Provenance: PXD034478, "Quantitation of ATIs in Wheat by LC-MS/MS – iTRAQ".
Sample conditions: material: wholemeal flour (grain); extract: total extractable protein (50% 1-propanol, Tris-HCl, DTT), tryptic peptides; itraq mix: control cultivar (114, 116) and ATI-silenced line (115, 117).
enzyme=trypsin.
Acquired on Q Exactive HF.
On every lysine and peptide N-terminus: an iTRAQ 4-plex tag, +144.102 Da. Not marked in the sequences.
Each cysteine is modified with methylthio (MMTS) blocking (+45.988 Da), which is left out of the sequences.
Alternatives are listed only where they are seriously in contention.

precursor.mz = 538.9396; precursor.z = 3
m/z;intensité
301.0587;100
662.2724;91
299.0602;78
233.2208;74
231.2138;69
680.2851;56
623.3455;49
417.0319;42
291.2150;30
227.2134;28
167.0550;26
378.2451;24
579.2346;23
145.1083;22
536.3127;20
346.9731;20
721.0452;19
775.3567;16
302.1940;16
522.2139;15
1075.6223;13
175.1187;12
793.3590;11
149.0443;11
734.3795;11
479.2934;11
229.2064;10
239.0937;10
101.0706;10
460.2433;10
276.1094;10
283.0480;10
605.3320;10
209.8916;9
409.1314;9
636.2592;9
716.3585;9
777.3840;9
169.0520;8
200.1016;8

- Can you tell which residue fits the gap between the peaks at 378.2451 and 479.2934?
  With a residue mass of 101.0477, threonine (T) matches the gap of 101.0483.

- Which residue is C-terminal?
  Lysine, i.e. K.

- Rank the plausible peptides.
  {"DCLGTIAQSGTSK": "very high, 99%"}

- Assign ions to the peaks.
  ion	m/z
b5-H2O	662.2724
b5	680.2851
y5	623.3455
y1	291.2150
y2	378.2451
b4	579.2346
whole tag	145.1083
y4	536.3127
b6-H2O	775.3567
b3	522.2139
b6	793.3590
y6-NH3	734.3795
y3	479.2934
imm(Q)	101.0706
y5-H2O	605.3320
b2	409.1314

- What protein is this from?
  Histidine kinase/HSP90-like ATPase domain-containing protein (TRITD_5Bv1G142670, A0A9R0XB91, Triticum turgidum), residues 162 to 174 (not unique: other genes encoding it, 4).